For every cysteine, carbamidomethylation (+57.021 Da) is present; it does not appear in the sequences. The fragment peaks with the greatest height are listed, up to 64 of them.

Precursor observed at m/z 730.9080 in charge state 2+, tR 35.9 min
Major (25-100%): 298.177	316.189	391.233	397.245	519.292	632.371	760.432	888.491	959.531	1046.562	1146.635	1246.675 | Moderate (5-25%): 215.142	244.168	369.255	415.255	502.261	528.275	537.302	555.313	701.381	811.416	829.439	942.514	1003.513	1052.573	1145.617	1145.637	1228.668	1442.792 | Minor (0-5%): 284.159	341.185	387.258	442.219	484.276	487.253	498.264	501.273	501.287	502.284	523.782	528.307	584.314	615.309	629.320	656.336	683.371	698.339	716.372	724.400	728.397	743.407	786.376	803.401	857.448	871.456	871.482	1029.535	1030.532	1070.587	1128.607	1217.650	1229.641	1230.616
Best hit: TITVSAQQLQFPK
Assignment confidence: 0.99
Mods: none; Elemental formula: C66H109N17O20; Theoretical neutral mass: 1459.8035 Da; Precursor mass error: -1.4 ppm; Intensity explained: 82%; Bonds covered: 10 of 12; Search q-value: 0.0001; Protein match: OAR protein (CCNA_00974, A0A0H3C6X0); Protein positions: 809-821; Precursor neutral mass: 1459.801 Da
Annotation:
1046.56,y9
1246.68,y11
391.23,y3
316.19,b3
397.25,b4-H2O
632.37,y5
888.49,y7
519.29,y4
760.43,y6
1146.64,y10 M+1
959.53,y8
298.18,b3-H2O
1145.64,y10
244.17,y2
1228.67,y11-H2O
942.51,b9
215.14,b2
829.44,b8
415.26,b4
555.31,b6-H2O
701.38,b7
1052.57,b10-H2O
502.26,y4-NH3
523.78,y9^2+
1217.65,b11
1030.53,y9-NH3 M+1
484.28,b5-H2O
1229.64,y11-NH3
387.26,a4
1029.54,y9-NH3
871.46,y7-NH3
1070.59,b10
1128.61,y10-NH3
683.37,b7-H2O
502.28,b5
743.41,y6-NH3
498.26,internal QQLQ

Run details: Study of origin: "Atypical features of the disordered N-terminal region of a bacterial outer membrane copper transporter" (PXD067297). Organism: Caulobacter vibrioides NA1000. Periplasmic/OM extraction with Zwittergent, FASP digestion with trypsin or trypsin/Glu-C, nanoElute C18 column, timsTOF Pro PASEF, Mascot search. Sample details: strain: NA1000; medium: PYE. Proteolysis was carried out with trypsin. Tandem mass spectra were obtained on timsTOF Pro.